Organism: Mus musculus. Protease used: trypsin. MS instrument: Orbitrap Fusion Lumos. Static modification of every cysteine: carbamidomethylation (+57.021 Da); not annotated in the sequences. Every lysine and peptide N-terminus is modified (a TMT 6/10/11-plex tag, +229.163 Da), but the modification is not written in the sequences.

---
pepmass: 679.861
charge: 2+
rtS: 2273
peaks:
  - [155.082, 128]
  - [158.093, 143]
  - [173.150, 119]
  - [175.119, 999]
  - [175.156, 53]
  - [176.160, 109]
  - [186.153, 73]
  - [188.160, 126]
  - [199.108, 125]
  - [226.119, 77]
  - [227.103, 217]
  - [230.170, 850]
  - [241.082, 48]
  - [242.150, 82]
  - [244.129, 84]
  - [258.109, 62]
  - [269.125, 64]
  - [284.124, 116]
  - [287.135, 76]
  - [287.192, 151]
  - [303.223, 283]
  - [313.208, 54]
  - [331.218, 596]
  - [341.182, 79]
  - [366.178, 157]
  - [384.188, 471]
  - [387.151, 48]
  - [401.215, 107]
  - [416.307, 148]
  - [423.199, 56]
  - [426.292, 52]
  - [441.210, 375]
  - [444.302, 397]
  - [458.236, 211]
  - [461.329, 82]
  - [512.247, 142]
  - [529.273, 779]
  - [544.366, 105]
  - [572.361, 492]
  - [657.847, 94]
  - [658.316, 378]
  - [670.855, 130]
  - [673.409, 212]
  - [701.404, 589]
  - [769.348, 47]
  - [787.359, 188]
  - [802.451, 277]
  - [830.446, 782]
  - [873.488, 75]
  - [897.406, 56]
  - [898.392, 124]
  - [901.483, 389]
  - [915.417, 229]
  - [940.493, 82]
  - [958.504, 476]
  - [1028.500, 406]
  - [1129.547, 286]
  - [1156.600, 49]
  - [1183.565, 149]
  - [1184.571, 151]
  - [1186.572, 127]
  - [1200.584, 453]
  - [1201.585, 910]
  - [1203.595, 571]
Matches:
1. TLQEEAGPER (very strong)
Calculated mass: 1357.7040 Da
Cleavages seen: 8 of 9
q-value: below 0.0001
Protein: von Willebrand factor A domain-containing protein 1 (Vwa1, Q8R2Z5)
Residues: 301-310
Taxon: Mus musculus
Measured neutral mass: 1357.707 Da
Labelled peaks:
internal GP: 155.082
y1-NH3: 158.093
y1: 175.119
internal PE-CO: 199.108
internal AGP: 226.119
internal PE: 227.103
tag ion: 230.170
internal LQ: 242.150
internal QE: 258.109
internal GPE: 284.124
y2-NH3: 287.135
a1: 303.223
b1: 331.218
y3-NH3: 384.188
internal QEE: 387.151
y3: 401.215
a2: 416.307
b2-H2O: 426.292
y4-NH3: 441.210
b2: 444.302
y4: 458.236
y5-NH3: 512.247
y5: 529.273
a3: 544.366
b3: 572.361
y6: 658.316
precursor-H2O++: 670.855
a4: 673.409
b4: 701.404
y7-H2O: 769.348
y7: 787.359
a5: 802.451
b5: 830.446
a6: 873.488
y8-H2O: 897.406
y8-NH3: 898.392
b6: 901.483
y8: 915.417
b7-H2O: 940.493
b7: 958.504
y9: 1028.500